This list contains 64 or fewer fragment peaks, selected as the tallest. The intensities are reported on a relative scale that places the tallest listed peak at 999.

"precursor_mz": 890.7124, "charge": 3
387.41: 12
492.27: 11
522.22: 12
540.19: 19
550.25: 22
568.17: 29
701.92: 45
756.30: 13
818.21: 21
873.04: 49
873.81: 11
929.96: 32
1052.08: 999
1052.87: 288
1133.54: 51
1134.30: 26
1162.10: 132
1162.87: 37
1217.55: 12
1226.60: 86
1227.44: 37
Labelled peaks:
- y14 2+, 873.04
- y15 2+ +N, 929.96
- y17 2+ +PF, 1052.08
- y17 3+, 701.92
- y19 2+ +GY, 1162.10
- y20 2+ +E, 1226.60
- y20 3+, 818.21
- b5, 568.17
Best hit: SMEGYPFNPC(mmts)LTEAQYKEMEEK (prob. 90%)
Modifications: methylthio (MMTS) blocking on C10
Mass error: -0.2 ppm
Precursor neutral mass: 2669.115 Da
Order not shown by the fragments: S1-M2, G4-Y5, P6-F7, P9-K22

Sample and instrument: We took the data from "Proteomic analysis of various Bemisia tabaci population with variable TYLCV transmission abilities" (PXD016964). Sample origin: Bemisia tabaci. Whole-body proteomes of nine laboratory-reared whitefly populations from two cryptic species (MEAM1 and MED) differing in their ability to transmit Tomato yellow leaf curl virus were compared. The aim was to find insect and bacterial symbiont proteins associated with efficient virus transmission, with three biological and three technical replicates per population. Sample details: material: whole adult insects; medium: cotton seedlings. Proteins were subjected to digestion with trypsin. Mass spectrometer used: LTQ Orbitrap Velos. Fragment tolerance: 0.5 m/z.